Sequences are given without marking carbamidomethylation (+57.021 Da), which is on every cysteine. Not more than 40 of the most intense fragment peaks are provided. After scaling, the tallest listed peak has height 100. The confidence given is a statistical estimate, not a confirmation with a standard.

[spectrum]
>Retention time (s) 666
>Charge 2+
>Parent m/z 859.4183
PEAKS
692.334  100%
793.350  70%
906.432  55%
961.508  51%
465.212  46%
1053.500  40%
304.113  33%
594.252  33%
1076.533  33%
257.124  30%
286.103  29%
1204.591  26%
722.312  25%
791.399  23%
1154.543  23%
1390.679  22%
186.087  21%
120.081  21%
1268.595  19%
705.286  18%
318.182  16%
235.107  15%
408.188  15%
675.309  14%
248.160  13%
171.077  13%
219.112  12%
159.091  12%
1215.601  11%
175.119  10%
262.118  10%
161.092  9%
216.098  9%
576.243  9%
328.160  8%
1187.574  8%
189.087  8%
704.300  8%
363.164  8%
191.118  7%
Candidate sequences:
1) GQAAWQDGLVPYQER [99%]
Modified residues: none; Calculated monoisotopic mass: 1716.8220 Da; Mass error: +0.0 ppm; Matched intensity: 40%
Annotated peaks: 692.334 is y5; 961.508 is y8; 1076.533 is y9; 257.124 is b3; 1204.591 is y10; 791.399 is y6; 1390.679 is y11; 186.087 is b2; 1268.595 is b12-H2O; 675.309 is y5-NH3; 159.091 is imm. W; 175.119 is y1; 328.160 is b4; 1187.574 is y10-NH3

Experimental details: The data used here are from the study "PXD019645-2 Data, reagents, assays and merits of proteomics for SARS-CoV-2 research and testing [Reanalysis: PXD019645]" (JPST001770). Digested with trypsin. Acquisition was done on Orbitrap Fusion Lumos.